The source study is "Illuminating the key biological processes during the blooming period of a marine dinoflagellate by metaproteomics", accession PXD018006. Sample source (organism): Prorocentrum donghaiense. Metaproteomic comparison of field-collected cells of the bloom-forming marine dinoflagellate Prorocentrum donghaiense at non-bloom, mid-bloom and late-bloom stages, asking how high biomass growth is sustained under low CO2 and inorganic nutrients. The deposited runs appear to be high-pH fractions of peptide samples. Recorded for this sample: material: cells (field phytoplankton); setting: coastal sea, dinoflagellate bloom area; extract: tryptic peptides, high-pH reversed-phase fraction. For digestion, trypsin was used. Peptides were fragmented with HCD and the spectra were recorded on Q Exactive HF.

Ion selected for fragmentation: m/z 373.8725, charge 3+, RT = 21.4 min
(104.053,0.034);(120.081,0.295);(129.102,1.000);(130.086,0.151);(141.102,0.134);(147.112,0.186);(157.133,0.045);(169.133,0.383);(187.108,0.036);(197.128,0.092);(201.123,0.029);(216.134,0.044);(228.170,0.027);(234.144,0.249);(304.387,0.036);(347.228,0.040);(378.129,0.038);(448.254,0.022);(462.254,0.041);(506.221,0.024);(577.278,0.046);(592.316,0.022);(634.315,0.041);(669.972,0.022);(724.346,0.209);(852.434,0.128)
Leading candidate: APVKFDDISK
Certainty: confident
Alternatives: none
Molecular formula: C51H82N12O16 | Calculated mass: 1118.5972 Da | Explained intensity: 92% | Bond coverage: 7 of 9 | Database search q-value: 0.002 | Neutral mass: 1118.596 Da | Order not shown by the fragments: A1-V3
Fragment ions:
147.112 y1+ +K
234.144 y2+ +S
347.228 y3+ +I
462.254 y4+ +D
577.278 y5+ +D
724.346 y6+ +F
852.434 y7+ +K
129.102 y1-H2O+
130.086 y1-NH3+
216.134 y2-H2O+
141.102 a2+
169.133 int(PV-CO)
197.128 int(PV)
201.123 int(IS)
228.170 int(VK)
378.129 int(FDD)
506.221 int(KFDD)
120.081 imm(F)